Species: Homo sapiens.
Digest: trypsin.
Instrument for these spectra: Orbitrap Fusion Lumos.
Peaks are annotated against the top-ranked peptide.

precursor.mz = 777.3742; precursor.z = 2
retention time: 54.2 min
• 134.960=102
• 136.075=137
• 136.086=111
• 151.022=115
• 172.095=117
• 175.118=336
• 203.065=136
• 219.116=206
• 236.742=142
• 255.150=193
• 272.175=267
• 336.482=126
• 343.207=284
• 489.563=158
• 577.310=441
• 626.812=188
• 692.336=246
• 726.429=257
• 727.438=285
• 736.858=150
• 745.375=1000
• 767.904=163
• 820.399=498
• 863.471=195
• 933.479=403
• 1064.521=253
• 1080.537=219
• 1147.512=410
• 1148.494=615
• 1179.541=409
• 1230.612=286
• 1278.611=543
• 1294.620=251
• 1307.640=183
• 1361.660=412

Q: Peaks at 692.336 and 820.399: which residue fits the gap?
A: The match is glutamine (Q): gap 128.063, residue mass 128.059.

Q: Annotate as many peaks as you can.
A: 175.12: y1+ | 343.21: y3+ | 577.31: y5+ | 692.34: y6+ | 820.40: y7+ | 933.48: y8+ | 1064.52: y9+ | 1179.54: y10+ | 1278.61: y11+ | 1361.66: y12-CH4SO+ | 745.38: precursor-CH4SO++

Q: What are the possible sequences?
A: {"KM(+15.99)VDMLQDSFPAR": 0.99}

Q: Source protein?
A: Retinaldehyde-binding protein 1 (RLBP1, P12271), residues 222 to 234.

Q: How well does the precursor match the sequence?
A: Computed m/z 777.3762, giving -2.5 ppm error.